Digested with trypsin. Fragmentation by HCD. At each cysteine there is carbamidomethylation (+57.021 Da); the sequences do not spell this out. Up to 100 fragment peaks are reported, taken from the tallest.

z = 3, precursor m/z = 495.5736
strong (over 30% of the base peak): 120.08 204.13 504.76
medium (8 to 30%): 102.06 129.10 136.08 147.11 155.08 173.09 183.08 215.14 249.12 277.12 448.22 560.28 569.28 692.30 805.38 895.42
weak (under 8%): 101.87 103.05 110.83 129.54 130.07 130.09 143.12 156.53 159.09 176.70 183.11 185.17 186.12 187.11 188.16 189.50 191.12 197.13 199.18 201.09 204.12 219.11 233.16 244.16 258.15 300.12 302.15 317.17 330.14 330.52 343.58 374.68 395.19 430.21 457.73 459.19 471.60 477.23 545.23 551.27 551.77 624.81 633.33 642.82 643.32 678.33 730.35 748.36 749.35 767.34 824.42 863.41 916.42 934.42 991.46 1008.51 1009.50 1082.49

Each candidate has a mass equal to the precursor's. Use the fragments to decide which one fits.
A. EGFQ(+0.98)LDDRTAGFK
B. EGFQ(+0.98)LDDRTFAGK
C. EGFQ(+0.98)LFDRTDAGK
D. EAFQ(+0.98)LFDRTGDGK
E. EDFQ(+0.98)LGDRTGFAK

Best fit: D

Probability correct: 99%
Explained peaks: [(102.06, "a1"), (120.08, "F immonium"), (129.10, "y1-H2O"), (130.09, "y1-NH3"), (147.11, "y1"), (173.09, "a2"), (183.08, "b2-H2O"), (186.12, "y2-H2O"), (187.11, "y2-NH3"), (191.12, "int. AF-CO"), (201.09, "b2"), (204.13, "y2"), (219.11, "int. AF"), (249.12, "int. FQ(+0.98)-CO"), (277.12, "int. FQ(+0.98)"), (317.17, "y6²⁺"), (330.14, "b3-H2O"), (374.68, "y7²⁺"), (448.22, "y8²⁺"), (459.19, "b4-H2O"), (477.23, "y5"), (504.76, "y9²⁺"), (560.28, "y10-H2O²⁺"), (569.28, "y10²⁺"), (633.33, "y6"), (642.82, "y11²⁺"), (643.32, "y11²⁺ iso1"), (678.33, "y12²⁺"), (730.35, "y7-H2O"), (748.36, "y7"), (895.42, "y8"), (991.46, "b8-NH3"), (1008.51, "y9")]